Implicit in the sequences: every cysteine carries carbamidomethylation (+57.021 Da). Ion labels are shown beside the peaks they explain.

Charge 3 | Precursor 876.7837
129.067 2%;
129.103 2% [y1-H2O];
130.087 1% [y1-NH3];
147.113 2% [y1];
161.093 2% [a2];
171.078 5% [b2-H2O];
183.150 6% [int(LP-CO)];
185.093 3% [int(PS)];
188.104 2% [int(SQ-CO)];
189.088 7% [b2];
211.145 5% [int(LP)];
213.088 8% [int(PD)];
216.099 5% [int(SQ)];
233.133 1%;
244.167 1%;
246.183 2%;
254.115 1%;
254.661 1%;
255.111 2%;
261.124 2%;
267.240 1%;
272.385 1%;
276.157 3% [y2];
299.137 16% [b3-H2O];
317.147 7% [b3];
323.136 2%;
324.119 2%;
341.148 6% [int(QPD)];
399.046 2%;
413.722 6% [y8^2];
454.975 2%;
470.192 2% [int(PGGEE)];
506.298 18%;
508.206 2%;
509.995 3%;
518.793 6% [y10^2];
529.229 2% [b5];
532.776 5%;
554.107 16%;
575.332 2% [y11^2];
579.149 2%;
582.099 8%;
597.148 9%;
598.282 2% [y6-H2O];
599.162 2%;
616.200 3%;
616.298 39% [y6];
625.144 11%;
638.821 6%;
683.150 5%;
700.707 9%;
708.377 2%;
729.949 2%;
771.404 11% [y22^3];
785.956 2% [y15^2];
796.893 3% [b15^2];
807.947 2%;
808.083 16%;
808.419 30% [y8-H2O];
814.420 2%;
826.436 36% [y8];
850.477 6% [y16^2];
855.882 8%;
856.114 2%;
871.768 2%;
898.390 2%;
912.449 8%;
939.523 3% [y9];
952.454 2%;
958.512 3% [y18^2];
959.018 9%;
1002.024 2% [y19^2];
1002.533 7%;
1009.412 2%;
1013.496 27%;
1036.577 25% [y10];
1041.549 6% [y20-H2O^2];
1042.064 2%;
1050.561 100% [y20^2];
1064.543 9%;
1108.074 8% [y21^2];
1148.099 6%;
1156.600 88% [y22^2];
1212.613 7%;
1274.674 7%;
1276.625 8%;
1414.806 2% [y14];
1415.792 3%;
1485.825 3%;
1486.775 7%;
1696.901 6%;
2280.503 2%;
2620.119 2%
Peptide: TSQPDPSSEERPPALPLPLPGGEEK (secure, 99%)
PTMs: none
Chemical formula: C114H182N30O41
Precursor error: +8.1 ppm
Taxon: Homo sapiens
Neutral mass: 2627.329 Da
Stretches of unproven order: T1-S2, S8-E9, P12-A14, P18-L19, P20-E23

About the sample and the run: The origin of the sample is Homo sapiens. The peptide ions were fragmented by HCD.